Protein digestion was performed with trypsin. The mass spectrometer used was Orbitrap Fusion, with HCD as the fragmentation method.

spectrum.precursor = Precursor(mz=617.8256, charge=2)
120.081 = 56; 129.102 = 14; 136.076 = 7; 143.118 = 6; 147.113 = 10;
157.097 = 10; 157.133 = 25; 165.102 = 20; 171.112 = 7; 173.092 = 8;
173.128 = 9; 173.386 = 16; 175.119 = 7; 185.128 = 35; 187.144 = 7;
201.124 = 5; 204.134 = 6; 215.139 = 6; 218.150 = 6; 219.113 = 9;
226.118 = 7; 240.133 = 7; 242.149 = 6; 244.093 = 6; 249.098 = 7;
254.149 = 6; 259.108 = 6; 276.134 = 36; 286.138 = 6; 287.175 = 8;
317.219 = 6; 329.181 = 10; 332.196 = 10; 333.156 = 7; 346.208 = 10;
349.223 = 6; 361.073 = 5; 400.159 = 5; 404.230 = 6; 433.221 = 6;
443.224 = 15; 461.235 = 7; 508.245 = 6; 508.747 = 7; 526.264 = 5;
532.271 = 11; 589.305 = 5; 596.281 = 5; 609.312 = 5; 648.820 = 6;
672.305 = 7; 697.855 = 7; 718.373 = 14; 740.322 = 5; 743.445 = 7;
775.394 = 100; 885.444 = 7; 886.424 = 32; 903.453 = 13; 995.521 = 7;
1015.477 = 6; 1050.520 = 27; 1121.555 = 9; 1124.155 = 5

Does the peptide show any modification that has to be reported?
No, nothing to report.

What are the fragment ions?
147.113: y1, 218.150: y2, 346.208: y3, 461.235: y4, 532.271: y5, 718.373: y7, 775.394: y8, 903.453: y9, 1050.520: y10, 1121.555: y11, 185.128: b2, 332.196: b3, 129.102: y1-H2O, 201.124: y2-NH3, 329.181: y3-NH3, 885.444: y9-H2O, 886.424: y9-NH3, 443.224: b4-NH3, 157.133: a2, 609.312: prec-NH3^2, 157.097: internal-GV, 219.113: internal-AF, 244.093: internal-DQ, 276.134: internal-FQ, 333.156: internal-FQG, 120.081: imm. F

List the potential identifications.
IAFQGVSADQAK, probability 0.99